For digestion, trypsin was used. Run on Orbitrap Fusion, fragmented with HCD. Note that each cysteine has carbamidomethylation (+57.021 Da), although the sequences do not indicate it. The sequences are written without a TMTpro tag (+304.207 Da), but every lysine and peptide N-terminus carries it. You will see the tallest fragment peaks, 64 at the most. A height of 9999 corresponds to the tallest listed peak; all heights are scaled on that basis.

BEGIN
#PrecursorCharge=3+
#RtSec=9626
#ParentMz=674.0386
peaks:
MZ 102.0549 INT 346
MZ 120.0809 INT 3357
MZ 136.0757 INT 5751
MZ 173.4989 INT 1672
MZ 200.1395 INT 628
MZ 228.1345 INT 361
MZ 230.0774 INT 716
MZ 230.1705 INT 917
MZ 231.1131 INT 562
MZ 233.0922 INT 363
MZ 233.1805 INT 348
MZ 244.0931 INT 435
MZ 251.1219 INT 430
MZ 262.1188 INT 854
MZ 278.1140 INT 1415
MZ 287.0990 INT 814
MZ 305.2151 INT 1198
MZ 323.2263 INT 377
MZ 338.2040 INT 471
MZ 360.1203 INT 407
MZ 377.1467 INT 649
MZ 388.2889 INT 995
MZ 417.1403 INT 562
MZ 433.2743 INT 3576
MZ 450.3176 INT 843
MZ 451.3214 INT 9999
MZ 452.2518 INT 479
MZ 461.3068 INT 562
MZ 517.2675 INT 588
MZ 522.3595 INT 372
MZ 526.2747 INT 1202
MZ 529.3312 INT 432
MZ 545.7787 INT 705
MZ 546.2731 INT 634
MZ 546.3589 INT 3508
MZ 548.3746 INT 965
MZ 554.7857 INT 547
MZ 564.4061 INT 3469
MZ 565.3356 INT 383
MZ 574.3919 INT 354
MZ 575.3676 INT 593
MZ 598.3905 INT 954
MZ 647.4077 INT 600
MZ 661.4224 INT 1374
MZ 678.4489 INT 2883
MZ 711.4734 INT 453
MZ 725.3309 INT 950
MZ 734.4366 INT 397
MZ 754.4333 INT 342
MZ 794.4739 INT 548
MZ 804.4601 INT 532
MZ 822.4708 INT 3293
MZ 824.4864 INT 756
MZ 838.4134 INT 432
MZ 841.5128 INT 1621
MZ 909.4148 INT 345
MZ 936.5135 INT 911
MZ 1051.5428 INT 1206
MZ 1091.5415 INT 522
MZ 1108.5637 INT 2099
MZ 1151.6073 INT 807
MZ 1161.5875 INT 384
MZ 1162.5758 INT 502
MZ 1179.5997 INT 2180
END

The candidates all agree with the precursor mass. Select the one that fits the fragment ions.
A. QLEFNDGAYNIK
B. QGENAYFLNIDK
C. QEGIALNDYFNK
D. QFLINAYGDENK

Option A, QLEFNDGAYNIK. Series b and y, matched ions: 11 for A, 2 for B, 2 for C and 2 for D.

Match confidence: almost certain, 99%
Fragment matches: 451.3214 y1; 564.4061 y2; 678.4489 y3; 841.5128 y4; 433.2743 b1; 546.3589 b2; 822.4708 b4; 936.5135 b5; 1051.5428 b6; 1108.5637 b7; 1179.5997 b8; 661.4224 y3-NH3; 824.4864 y4-NH3; 529.3312 b2-NH3; 804.4601 b4-H2O; 1091.5415 b7-NH3; 1161.5875 b8-H2O; 1162.5758 b8-NH3; 647.4077 a3; 794.4739 a4; 1151.6073 a8; 200.1395 internal NI-CO; 228.1345 internal NI; 230.0774 internal ND; 244.0931 internal DGA; 262.1188 internal FN; 278.1140 internal YN; 287.0990 internal NDG; 377.1467 internal FND; 102.0549 imm E; 120.0809 imm F; 136.0757 imm Y; 305.2151 cleaved tag